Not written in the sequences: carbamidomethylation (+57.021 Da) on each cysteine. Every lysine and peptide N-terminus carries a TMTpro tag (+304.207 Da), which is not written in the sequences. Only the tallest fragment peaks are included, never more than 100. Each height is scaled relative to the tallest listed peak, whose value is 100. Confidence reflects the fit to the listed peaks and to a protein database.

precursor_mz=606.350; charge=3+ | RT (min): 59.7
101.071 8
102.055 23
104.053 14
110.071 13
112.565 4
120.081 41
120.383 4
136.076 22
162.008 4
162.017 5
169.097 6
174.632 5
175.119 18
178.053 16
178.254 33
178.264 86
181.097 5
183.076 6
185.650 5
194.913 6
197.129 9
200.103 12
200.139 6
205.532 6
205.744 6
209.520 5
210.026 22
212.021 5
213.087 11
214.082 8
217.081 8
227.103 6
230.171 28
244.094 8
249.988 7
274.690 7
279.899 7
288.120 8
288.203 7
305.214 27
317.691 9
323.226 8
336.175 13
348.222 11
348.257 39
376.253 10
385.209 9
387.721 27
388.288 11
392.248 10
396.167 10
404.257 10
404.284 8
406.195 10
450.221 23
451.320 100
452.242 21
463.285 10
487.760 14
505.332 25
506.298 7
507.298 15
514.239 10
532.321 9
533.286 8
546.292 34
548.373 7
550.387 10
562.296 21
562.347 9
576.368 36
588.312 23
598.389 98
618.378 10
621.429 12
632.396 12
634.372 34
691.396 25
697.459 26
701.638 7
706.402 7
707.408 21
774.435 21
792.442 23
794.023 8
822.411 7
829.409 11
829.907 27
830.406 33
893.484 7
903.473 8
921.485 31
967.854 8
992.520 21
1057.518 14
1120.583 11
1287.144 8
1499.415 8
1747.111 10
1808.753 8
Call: SLEGTEAQVFK (99%)
PTMs: only the fixed ones
Elemental formula: C69[13C]14H135N15[15N]4O25
Share of listed intensity explained: 34%
Cleavages seen: 10 of 10
Protein's organism: Mus musculus
Precursor neutral mass: 1816.028 Da
Peak assignments:
| m/z | ion |
|---|---|
| 101.071 | imm(Q) |
| 102.055 | imm(E) |
| 120.081 | imm(F) |
| 288.120 | internal EGT |
| 305.214 | intact tag |
| 392.248 | b1 |
| 451.320 | y1 |
| 505.332 | b2 |
| 598.389 | y2 |
| 634.372 | b3 |
| 691.396 | b4 |
| 697.459 | y3 |
| 774.435 | b5-H2O |
| 792.442 | b5 |
| 903.473 | b6-H2O |
| 921.485 | b6 |
| 992.520 | b7 |
| 1120.583 | b8 |

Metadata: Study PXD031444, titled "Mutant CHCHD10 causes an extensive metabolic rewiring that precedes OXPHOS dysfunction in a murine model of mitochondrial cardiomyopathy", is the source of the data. Sample species: Mus musculus. The sample: material: heart. The peptides result from digestion with trypsin. The instrument was Orbitrap Fusion Lumos, and the fragmentation method was HCD.